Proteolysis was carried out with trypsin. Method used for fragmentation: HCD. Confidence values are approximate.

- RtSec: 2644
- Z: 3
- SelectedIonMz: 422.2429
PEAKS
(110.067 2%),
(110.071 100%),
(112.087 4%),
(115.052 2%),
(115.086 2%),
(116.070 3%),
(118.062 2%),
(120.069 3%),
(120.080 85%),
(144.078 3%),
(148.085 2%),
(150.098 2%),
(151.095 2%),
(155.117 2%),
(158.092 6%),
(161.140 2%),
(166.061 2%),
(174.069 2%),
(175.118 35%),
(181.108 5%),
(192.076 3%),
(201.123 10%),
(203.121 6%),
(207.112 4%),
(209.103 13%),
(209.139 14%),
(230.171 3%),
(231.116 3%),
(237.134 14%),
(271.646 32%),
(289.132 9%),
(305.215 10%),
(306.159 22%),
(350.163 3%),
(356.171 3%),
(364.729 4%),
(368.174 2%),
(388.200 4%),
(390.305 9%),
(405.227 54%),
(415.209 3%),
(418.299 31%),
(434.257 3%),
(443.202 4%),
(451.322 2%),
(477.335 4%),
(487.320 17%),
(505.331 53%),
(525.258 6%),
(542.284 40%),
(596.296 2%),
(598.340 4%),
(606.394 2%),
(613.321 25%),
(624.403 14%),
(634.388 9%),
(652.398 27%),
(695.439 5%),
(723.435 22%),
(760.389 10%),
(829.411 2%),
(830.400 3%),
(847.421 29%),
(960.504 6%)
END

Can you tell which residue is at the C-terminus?
Arginine (R)

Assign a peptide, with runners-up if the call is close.
* (+304.21)-LSFAHVMR: 99%

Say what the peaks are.
110.071  Imm-H
112.087  Imm-R-NH3
120.080  Imm-F
158.092  y1-NH3
175.118  y1
181.108  int(AH-CO)
203.121  int(VM-CO)
209.103  int(AH)
209.139  int(HV-CO)
231.116  int(VM)
237.134  int(HV)
271.646  y4^2
289.132  y2-NH3
305.215  whole tag
306.159  y2
356.171  int(FAH)
368.174  int(HVM)
388.200  y3-NH3
390.305  a1
405.227  y3
415.209  y7-H2O^2
418.299  b1
443.202  int(SFAH)
477.335  a2
487.320  b2-H2O
505.331  b2
525.258  y4-NH3
542.284  y4
596.296  y5-NH3
613.321  y5
624.403  a3
634.388  b3-H2O
652.398  b3
695.439  a4
723.435  b4
760.389  y6
829.411  y7-H2O
830.400  y7-NH3
847.421  y7

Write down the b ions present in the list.
b1, b2, b3 and b4.

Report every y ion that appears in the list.
y1, y2, y3, y4, y5, y6 and y7.